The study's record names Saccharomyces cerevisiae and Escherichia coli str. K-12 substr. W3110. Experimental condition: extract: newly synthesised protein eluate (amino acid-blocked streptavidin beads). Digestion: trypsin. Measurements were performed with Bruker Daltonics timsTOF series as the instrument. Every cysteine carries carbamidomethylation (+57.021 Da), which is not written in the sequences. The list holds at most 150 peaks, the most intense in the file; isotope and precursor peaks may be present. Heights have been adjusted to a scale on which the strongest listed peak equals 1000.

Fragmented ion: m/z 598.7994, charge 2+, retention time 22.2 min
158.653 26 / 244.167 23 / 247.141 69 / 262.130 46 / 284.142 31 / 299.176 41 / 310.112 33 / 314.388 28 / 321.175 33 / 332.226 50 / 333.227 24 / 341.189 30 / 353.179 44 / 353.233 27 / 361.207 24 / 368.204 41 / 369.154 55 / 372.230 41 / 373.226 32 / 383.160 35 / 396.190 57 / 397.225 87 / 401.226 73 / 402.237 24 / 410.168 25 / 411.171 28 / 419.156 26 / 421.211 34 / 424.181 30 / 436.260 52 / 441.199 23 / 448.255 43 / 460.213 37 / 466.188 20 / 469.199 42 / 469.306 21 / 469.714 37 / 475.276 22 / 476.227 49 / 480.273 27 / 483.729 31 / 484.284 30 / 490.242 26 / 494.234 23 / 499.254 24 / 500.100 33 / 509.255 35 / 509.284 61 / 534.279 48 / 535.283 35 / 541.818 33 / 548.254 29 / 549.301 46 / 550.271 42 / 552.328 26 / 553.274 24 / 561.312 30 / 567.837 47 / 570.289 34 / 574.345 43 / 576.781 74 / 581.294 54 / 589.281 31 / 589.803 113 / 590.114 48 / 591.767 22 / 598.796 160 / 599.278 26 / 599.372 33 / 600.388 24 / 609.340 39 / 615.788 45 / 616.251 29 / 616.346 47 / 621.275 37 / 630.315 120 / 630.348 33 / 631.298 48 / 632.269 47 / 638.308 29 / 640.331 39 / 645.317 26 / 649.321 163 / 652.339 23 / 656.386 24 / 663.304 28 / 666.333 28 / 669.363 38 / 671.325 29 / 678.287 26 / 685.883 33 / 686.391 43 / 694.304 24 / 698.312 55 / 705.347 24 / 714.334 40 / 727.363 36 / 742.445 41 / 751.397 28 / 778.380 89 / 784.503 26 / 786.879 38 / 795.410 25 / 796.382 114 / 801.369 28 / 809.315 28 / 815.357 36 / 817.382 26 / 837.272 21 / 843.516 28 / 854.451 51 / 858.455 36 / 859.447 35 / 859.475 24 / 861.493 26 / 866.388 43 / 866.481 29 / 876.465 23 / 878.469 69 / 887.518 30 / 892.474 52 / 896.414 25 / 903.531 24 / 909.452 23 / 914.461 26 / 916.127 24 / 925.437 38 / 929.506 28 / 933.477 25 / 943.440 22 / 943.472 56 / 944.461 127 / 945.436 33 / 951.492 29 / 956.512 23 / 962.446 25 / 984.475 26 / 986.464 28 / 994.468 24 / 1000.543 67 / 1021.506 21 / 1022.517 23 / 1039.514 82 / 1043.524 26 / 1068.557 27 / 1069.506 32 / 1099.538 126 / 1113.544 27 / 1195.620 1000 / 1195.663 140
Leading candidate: PGVFFDSDKGK (98%)
Calculated mass: 1195.5873 Da | Precursor mass error: -2.6 ppm | Bonds covered: 6 of 10 | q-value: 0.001 | Protein match: DNA-directed RNA polymerase subunit beta (rpoB, P0A8V4) | Precursor neutral mass: 1195.584 Da | Cleavage: one end was not made by the enzyme | Residues the ladder does not order: G2-V3, S7-D8, K9-K11
Fragment annotation: y3 = 332.23 | y3 13C = 333.23 | b4 = 401.23 | y5 = 534.28 | y5 13C = 535.28 | y10++ = 550.27 | precursor-H2O++ = 589.80 | precursor++ = 598.80 | y6-H2O = 631.30 | y6 = 649.32 | b6 = 663.30 | y7-H2O = 778.38 | y7 = 796.38 | y8-H2O = 925.44 | y8 = 943.44 | y10 = 1099.54